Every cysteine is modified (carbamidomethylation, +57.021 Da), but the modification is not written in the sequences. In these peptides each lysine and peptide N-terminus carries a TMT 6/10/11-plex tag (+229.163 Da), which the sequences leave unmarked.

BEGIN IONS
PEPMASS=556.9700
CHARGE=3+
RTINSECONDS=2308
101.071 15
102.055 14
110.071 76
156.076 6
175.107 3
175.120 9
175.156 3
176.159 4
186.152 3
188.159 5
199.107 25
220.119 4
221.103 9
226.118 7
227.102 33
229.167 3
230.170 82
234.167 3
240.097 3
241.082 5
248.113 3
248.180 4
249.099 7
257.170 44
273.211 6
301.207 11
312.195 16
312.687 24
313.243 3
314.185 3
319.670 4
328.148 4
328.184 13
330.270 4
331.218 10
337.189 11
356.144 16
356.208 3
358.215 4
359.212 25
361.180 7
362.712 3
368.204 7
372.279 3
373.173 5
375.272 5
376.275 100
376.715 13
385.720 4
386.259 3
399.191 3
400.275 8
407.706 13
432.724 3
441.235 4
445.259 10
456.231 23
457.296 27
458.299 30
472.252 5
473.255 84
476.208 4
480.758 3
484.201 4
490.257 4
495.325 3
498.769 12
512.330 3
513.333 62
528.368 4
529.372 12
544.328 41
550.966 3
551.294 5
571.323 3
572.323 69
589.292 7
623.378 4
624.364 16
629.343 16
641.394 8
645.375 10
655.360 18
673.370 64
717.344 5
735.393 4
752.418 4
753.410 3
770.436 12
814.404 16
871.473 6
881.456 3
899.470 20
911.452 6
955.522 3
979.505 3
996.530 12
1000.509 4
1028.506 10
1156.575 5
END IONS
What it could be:
1. ENVTPEEQHK: 99%
Modifications: only the fixed ones; Mass error: -0.2 ppm; Bond coverage: 8 of 9; Cleavage: one end was not made by the enzyme; Residues whose order the peaks leave open: P5-E6
Fragment matches:
* 376.275 = y1 +K
* 513.333 = y2 +H
* 257.170 = y2++
* 641.394 = y3 +Q
* 385.720 = y4++ +E
* 996.530 = y6 +PE
* 498.769 = y6++
* 359.212 = b1 +E
* 473.255 = b2 +N
* 572.323 = b3 +V
* 673.370 = b4 +T
* 899.470 = b6 +PE
* 1028.506 = b7 +E
* 1156.575 = b8 +Q
* 495.325 = y2-H2O
* 623.378 = y3-H2O
* 624.364 = y3-NH3
* 312.687 = y3-NH3++
* 376.715 = y4-H2O++
* 441.235 = y5-H2O++
* 979.505 = y6-NH3
* 490.257 = y6-NH3++
* 456.231 = b2-NH3
* 655.360 = b4-H2O
* 752.418 = b5-H2O
* 881.456 = b6-H2O
* 331.218 = a1
* 445.259 = a2
* 544.328 = a3
* 645.375 = a4
* 871.473 = a6
* 1000.509 = a7
* 550.966 = parent-H2O+++
* 551.294 = parent-NH3+++
* 199.107 = TP internal
* 227.102 = PE internal
* 328.148 = TPE internal
* 356.144 = PEE internal
* 484.201 = PEEQ internal
* 101.071 = imm. Q
* 102.055 = imm. E
* 110.071 = imm. H
* 230.170 = tag ion

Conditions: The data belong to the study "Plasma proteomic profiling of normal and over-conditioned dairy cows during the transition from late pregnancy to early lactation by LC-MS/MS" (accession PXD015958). The origin of the sample is Bos taurus. Conditions of this sample: strain: Holstein; material: blood plasma. Protein digestion was performed with trypsin. Data were collected on Q Exactive Plus.